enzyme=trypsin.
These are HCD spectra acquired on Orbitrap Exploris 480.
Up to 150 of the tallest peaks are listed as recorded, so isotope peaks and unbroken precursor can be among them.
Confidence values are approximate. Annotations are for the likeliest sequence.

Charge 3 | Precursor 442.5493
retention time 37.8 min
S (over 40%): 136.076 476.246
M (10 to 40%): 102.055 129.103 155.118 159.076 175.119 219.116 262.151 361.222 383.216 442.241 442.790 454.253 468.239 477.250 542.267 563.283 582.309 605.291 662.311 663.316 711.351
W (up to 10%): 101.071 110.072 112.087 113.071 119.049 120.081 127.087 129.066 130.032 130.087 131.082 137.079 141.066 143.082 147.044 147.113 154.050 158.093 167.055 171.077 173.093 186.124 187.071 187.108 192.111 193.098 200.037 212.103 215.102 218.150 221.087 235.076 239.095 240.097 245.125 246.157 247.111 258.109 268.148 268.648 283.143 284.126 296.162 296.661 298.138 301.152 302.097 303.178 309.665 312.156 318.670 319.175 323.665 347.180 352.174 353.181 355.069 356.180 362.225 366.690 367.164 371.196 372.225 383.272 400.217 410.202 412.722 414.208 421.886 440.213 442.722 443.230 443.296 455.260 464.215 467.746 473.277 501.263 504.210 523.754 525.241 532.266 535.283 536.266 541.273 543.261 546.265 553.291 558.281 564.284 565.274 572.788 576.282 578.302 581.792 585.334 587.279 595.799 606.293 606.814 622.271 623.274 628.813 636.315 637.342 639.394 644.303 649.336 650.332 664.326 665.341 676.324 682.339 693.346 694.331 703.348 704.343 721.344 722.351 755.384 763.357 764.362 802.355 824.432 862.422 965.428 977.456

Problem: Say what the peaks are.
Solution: [(102.055, "immonium E"), (112.087, "immonium R-NH3"), (136.076, "immonium Y"), (137.079, "immonium Y isotope"), (158.093, "y1-NH3"), (175.119, "y1"), (193.098, "a2"), (245.125, "y2-NH3"), (262.151, "y2"), (301.152, "int GKD"), (302.097, "int GED"), (323.665, "b6-H2O 2+"), (352.174, "b7-H2O 2+"), (361.222, "y3"), (362.225, "y3 isotope"), (400.217, "int GKDV"), (464.215, "b4"), (476.246, "y4"), (477.250, "y4 isotope"), (563.283, "b5"), (564.284, "b5 isotope"), (572.788, "y11-H2O 2+"), (581.792, "y11 2+"), (587.279, "y5-H2O"), (605.291, "y5"), (606.293, "y5 isotope"), (644.303, "y6-H2O"), (662.311, "y6"), (663.316, "y6 isotope"), (703.348, "b7-H2O"), (721.344, "b7"), (722.351, "b7 isotope"), (763.357, "y7"), (764.362, "y7 isotope"), (862.422, "y8"), (965.428, "b9"), (977.456, "y9")]

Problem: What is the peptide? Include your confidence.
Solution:
- YGKDVTGEDVSR | 99%
Probably co-isolated: M(ox)VEQLEQAHAR [z=3] - y2 246.157, b2 247.111, y3 383.216, y4 454.253, b4 504.210, y5 582.309, y6 711.351